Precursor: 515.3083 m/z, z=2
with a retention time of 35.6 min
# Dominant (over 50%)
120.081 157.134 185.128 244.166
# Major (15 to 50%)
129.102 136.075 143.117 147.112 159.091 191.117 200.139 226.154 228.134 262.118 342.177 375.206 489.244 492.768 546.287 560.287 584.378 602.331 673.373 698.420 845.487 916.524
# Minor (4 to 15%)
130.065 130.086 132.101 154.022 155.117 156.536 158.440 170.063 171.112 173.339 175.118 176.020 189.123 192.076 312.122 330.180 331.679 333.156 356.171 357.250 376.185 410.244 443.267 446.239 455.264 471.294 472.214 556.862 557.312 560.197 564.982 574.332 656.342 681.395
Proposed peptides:
- IAFNINIPK	99%
Formula: C49H80N12O12
Calculated mass: 1028.6019 Da
Intensity explained: 68%
Cleavages seen: 8 of 8
Measured neutral mass: 1028.602 Da
Stretches of unproven order: none
Assigned peaks: {"120.081": "imm F", "129.102": "y1-H2O", "130.086": "y1-NH3", "147.112": "y1", "157.134": "a2", "185.128": "b2", "200.139": "int NI-CO", "226.154": "y2-H2O", "228.134": "int NI", "244.166": "y2", "262.118": "int FN", "333.156": "int AFN", "342.177": "int NIN", "357.250": "y3", "375.206": "int FNI", "446.239": "b4", "455.264": "int NINI", "471.294": "y4", "489.244": "int FNIN", "584.378": "y5", "656.342": "b6-NH3", "673.373": "b6", "681.395": "y6-NH3", "698.420": "y6", "845.487": "y7", "916.524": "y8"}

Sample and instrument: Proteins were subjected to digestion with trypsin. Instrument = Q Exactive HF; fragmentation = HCD.